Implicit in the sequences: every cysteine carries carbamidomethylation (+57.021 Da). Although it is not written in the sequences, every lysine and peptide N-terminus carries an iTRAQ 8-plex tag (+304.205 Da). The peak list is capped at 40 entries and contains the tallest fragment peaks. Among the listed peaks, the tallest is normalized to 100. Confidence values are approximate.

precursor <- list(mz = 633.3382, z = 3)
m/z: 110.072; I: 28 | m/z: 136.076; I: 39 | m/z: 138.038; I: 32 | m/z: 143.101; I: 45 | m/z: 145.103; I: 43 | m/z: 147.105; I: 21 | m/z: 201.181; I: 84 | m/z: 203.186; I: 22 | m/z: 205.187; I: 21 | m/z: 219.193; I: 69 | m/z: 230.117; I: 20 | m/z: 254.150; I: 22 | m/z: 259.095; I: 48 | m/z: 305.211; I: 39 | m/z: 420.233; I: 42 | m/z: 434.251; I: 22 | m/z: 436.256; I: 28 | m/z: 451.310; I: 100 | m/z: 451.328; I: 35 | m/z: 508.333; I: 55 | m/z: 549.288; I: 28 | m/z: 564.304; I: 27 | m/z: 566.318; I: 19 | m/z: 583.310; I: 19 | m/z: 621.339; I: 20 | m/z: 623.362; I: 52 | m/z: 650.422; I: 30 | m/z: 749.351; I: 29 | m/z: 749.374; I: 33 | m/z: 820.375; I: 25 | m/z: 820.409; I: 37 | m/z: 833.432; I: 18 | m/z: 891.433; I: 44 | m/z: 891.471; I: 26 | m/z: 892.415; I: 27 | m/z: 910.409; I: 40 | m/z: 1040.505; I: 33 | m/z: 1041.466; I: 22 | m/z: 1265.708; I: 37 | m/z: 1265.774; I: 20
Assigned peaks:
cleaved tag 305.211
b(1) 434.251
y(1) 451.310
y(2) 508.333
b(2) 549.288
y(3) 623.362
b(4) 749.351
b(5) 820.409
b(6) 891.433
Sequence: EDAEAAISALDGK (0.99)
Formula: C67[13C]14H136N20[15N]2O29
Precursor error: -17.2 ppm
Intensity explained: 29%
Cleavages seen: 8 of 12
Organism: Arachis hypogaea
Precursor neutral mass: 1896.993 Da
Order taken from the database: A3-E4, I7-L10

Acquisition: The sample derives from Arachis hypogaea. Conditions of this sample: run type: fraction series; material: shell; extract: high-pH reversed-phase peptide fraction; itraq channels: mixed treatment conditions. Proteins were proteolysed with trypsin. Tandem mass spectra were obtained on TripleTOF 5600.